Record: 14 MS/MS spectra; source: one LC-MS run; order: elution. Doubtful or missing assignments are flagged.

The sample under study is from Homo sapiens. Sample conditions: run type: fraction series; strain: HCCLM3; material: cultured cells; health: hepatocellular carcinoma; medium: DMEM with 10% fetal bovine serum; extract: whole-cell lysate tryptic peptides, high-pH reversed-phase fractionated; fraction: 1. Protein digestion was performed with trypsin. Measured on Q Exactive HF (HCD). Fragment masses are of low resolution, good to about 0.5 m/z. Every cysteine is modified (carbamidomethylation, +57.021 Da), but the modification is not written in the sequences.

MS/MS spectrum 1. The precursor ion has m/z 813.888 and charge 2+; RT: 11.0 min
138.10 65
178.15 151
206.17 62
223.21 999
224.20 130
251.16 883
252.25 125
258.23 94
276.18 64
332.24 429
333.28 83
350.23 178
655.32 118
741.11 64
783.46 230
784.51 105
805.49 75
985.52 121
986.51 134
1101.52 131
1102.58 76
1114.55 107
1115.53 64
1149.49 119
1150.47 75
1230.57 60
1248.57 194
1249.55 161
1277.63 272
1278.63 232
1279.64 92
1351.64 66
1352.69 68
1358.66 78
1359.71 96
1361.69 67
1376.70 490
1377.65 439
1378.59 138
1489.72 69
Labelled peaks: nothing assigned
Putative peptide: no peptide assigned

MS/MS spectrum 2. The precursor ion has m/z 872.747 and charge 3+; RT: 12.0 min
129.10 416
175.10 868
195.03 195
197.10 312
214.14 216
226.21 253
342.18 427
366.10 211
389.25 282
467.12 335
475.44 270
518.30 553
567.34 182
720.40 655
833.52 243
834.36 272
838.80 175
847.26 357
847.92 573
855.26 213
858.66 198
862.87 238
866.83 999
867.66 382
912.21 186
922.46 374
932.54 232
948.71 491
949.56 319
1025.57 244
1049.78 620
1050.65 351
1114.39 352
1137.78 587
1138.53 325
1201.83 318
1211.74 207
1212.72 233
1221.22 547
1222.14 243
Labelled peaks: y1 175.10; y3 389.25; y3 2+ 195.03; y4 518.30; y6 720.40; y8 922.46; y17 2+ 912.21; y21 2+ 1137.78; y22 2+ 1201.83; b2 214.14; b3 342.18; b5 567.34; b8 2+ 475.44; b16 2+ 847.92; b18 2+ 948.71; b20 2+ 1049.78; b21 2+ 1114.39; b23 2+ 1221.22; b2-NH3 197.10; b8-NH3 932.54; b16-H2O 2+ or b16-NH3 2+ 838.80; b11-H2O or b23-NH3 2+ 1212.72; precursor-H2O 3+ 866.83
Putative peptide: GRKPKPERPPSSSSSDSDSDEVDR via the M+1 peak
Confidence: 90%

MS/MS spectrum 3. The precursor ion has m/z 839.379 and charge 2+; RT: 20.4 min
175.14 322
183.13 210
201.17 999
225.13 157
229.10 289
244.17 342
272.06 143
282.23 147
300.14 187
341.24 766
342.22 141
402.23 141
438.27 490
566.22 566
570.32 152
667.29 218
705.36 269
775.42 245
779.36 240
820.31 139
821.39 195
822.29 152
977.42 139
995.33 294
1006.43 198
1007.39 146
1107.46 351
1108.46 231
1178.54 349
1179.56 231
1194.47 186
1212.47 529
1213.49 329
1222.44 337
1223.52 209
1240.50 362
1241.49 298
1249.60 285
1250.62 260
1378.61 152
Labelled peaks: y2 244.17; y3 341.24; y4 438.27; y8 820.31; y10 1006.43; y11 1107.46; y12 1178.54; y13 1249.60; y14 1378.61; b2 229.10; b3 300.14; b10 995.33; b13 1240.50; b3-H2O 282.23; b10-H2O 977.42; b13-H2O 1222.44; a2 201.17; a3 272.06; y10 isotope 1007.39; y11 isotope 1108.46; y12 isotope 1179.56; b13-H2O isotope 1223.52; b13 isotope 1241.49; y13 isotope 1250.62
Putative peptide: EVAEAATGEDASSPPPK + a sodium ion in place of a proton (+21.982 Da) (site open)
Confidence: 90%

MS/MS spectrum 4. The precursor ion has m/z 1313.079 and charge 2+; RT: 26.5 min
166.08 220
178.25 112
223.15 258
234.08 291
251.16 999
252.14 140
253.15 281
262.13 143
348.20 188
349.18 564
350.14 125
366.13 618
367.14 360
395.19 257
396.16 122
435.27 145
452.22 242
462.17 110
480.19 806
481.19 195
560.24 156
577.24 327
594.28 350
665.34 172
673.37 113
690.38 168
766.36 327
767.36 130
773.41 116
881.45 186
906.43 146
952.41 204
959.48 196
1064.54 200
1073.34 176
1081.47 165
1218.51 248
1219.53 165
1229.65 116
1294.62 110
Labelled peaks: y2 262.13; y3 349.18; y5 594.28; y6 665.34; y7 766.36; y8 881.45; y9 952.41; y10 1081.47; y11 1218.51; b2 251.16; b3 366.13; b5 577.24; b6 690.38; b8 906.43; b3-H2O 348.20; b5-NH3 560.24; b6-NH3 673.37; b7-H2O 773.41; a2 223.15; a4 452.22; b4-H2O or y4-H2O 462.17; y4 or b4 480.19; y3 isotope 350.14; y7 isotope 767.36; y11 isotope 1219.53
Putative peptide: LHDNPLTDENKEHEADTANMSDK via the M+1 peak
Confidence: 99%

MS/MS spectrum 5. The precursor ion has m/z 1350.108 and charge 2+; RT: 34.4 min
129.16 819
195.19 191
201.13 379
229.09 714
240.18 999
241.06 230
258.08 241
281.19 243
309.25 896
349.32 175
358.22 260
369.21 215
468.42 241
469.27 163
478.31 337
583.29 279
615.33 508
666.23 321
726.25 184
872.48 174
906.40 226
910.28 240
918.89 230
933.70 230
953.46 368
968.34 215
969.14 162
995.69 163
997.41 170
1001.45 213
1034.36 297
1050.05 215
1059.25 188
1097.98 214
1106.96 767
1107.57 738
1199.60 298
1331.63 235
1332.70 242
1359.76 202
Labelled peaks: y3 349.32; y4 478.31; y5 615.33; y7 872.48; y11 1359.76; y19 2+ 1106.96; b2 229.09; b3 358.22; b5 583.29; y1-H2O 129.16; y19-H2O 2+ 1097.98; b4-H2O 468.42; a2 201.13
Putative peptide: VEEKPPNPMEGMTEEQKEHEAMK via the M+1 peak
Confidence: 90%

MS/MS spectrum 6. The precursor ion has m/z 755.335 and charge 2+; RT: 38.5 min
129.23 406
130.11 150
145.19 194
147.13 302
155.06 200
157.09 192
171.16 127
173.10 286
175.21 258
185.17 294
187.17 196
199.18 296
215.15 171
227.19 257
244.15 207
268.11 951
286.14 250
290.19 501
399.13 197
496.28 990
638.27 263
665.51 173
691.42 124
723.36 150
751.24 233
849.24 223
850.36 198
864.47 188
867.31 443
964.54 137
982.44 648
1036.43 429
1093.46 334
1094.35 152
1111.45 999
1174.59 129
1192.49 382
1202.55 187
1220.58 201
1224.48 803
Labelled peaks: y3 290.19; y8 867.31; y9 982.44; y10 1111.45; y11 1224.48; b2 173.10; b3 286.14; b4 399.13; b9 1036.43; b11 1220.58; b2-H2O 155.06; b3-H2O 268.11; b11-H2O 1202.55; a2 145.19
Putative peptide: ATLLEDQQDPSPSS, carrying a sodium ion in place of a proton (+21.982 Da) at an undetermined site
Confidence: 90%

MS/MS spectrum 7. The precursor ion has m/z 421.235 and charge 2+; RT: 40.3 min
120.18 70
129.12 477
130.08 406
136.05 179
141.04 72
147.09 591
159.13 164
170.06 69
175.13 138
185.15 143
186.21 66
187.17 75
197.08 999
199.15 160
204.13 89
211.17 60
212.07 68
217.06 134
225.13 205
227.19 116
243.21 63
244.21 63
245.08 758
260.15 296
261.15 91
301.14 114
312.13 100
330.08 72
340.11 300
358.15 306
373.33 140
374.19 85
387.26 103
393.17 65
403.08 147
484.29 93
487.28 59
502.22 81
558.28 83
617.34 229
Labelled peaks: y1 147.09; y2 260.15; y3 373.33; y4 502.22; b3 340.11; y1-H2O 129.12; y4-H2O 484.29; b2-H2O 225.13; a3 312.13
Putative peptide: ELPELLQ
Confidence: 80%

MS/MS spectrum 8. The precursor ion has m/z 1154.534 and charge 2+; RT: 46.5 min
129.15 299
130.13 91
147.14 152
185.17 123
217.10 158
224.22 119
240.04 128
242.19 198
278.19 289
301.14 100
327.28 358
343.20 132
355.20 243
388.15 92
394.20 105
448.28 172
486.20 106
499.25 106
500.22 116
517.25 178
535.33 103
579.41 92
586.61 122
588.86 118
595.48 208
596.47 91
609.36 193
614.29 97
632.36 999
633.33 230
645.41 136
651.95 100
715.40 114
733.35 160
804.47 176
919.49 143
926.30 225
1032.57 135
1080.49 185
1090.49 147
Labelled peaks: y1 147.14; y2 278.19; y4 448.28; y5 535.33; y6 632.36; y7 733.35; y8 804.47; y9 919.49; y10 1032.57; b2 217.10; b4 388.15; b5 517.25; b6 645.41; b11 2+ 588.86; y1-H2O 129.15; y6-H2O 614.29; b5-H2O 499.25; b5-NH3 500.22; b7-NH3 or y7-H2O 715.40; y6 isotope 633.33
Putative peptide: SEGNEKSEDAEVLDATPSGIMK via the M+1 peak
Confidence: 99%

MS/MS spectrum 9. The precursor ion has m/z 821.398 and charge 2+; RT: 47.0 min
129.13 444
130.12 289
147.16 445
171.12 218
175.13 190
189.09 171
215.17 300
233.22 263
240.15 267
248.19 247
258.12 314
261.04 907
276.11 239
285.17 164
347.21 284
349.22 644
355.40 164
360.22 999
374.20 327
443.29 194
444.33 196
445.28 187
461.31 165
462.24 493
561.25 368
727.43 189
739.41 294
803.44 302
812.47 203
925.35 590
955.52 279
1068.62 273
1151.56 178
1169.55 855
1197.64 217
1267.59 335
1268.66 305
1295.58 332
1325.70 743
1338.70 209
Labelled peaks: y1 147.16; y2 276.11; y3 347.21; y8 955.52; y9 1068.62; y10 1169.55; y11 1268.66; y12 1325.70; y13 2+ 727.43; b2 189.09; b4 374.20; b9 925.35; b12 1295.58; y1-H2O 129.13; y2-H2O 258.12; y10-H2O 1151.56; b2-H2O 171.12; a13 1338.70; precursor-H2O 2+ 812.47
Putative peptide: STQGVTLTDLQEAEK plus a sodium ion in place of a proton (+21.982 Da), site not determined
Confidence: 90%

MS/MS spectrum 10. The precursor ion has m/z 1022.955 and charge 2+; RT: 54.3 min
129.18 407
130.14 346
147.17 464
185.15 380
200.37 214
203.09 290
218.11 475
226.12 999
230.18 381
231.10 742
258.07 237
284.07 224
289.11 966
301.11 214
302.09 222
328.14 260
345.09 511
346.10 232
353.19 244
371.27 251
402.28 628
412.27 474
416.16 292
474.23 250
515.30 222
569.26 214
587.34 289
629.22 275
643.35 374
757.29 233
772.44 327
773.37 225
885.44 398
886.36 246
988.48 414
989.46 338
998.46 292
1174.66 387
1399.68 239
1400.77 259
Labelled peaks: y1 147.17; y2 218.11; y3 289.11; y4 402.28; y5 515.30; y6 643.35; y7 772.44; y9 988.48; y10 1174.66; y12 1399.68; b2 231.10; b3 302.09; b4 416.16; y1-H2O 129.18; b3-H2O 284.07; b6-NH3 629.22; a2 203.09; y12 isotope 1400.77
Putative peptide: DDANN(+0.98)DPQWSEEQLIAAK
Confidence: 80%
Next best: DDAN(+0.98)NDPQWSEEQLIAAK [15%]

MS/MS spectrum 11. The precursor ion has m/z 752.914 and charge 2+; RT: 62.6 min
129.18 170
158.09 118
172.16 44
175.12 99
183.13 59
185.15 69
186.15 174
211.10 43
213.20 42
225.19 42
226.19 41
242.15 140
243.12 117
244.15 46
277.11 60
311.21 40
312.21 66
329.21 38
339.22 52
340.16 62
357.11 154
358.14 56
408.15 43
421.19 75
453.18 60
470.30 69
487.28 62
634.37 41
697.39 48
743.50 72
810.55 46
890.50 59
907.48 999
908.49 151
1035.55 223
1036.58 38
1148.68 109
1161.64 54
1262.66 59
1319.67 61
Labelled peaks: y1 175.12; y3 421.19; y5 697.39; y6 810.55; y7 907.48; y8 1035.55; y9 1148.68; y10 1262.66; y11 1319.67; b2 186.15; b3 243.12; b4 357.11; b5 470.30; y7-NH3 890.50; b3-H2O 225.19; b4-NH3 340.16; b5-NH3 453.18; a4 329.21; a2 or y1-NH3 158.09; y7 isotope 908.49; y8 isotope 1036.58
Putative peptide: NAGNLKPLFEFVR
Confidence: 99%

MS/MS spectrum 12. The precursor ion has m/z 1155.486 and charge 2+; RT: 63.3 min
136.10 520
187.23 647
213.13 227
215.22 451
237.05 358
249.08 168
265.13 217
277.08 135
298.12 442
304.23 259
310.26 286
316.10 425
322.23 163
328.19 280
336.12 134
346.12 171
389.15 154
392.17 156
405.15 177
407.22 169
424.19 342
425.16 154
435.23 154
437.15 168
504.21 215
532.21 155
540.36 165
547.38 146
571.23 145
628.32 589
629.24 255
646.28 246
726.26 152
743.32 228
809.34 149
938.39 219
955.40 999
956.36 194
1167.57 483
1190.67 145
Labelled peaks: y2 310.26; y3 424.19; y4 571.23; y5 628.32; y6 743.32; y8 955.40; y10 1167.57; b2 215.22; b3 316.10; y3-NH3 407.22; y6-NH3 726.26; y8-NH3 938.39; b3-H2O 298.12; a2 187.23; imm(Y) 136.10; y5 isotope 629.24; y8 isotope 956.36
Putative peptide: N(+0.98)VTYGTYLDDPDPDDGFNYK
Confidence: 85%

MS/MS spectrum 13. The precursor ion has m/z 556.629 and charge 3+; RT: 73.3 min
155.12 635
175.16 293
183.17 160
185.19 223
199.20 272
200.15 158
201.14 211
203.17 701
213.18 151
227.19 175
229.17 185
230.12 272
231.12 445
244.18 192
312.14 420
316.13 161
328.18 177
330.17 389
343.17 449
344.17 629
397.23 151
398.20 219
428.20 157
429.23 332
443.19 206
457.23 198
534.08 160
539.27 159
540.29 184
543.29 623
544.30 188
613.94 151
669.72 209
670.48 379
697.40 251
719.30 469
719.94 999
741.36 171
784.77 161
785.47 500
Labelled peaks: y1 175.16; y5 543.29; y7 741.36; y12 2+ 669.72; y13 2+ 719.30; y14 2+ 784.77; b2 231.12; b3 330.17; b4 443.19; y3-NH3 316.13; y4-H2O 428.20; y4-NH3 429.23; b3-H2O 312.14; a2 203.17; y5 isotope 544.30
Putative peptide: VMVLDFVTPTPLGTR plus a sodium ion in place of a proton (+21.982 Da), site not determined
Confidence: 90%

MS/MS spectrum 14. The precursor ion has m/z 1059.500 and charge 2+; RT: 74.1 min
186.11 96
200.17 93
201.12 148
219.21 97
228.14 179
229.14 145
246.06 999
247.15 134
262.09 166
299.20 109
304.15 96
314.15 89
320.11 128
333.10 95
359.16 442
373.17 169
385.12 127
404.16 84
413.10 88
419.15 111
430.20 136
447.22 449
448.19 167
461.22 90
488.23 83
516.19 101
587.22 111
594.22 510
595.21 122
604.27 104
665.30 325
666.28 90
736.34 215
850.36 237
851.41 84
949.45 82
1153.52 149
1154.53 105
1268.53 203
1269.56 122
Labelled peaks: y2 262.09; y4 447.22; y5 594.22; y6 665.30; y7 736.34; y9 949.45; y11 1153.52; b2 246.06; b3 359.16; b4 430.20; b6 604.27; y3-NH3 373.17; b2-H2O 228.14; b4-NH3 413.10; b6-NH3 587.22; y8 or b8 850.36; y12 or b12 1268.53; y4 isotope 448.19; y5 isotope 595.21; y6 isotope 666.28; y11 isotope 1154.53
Putative peptide: MNLASSFVN(+0.98)GFVNAAFGQDK
Confidence: 95%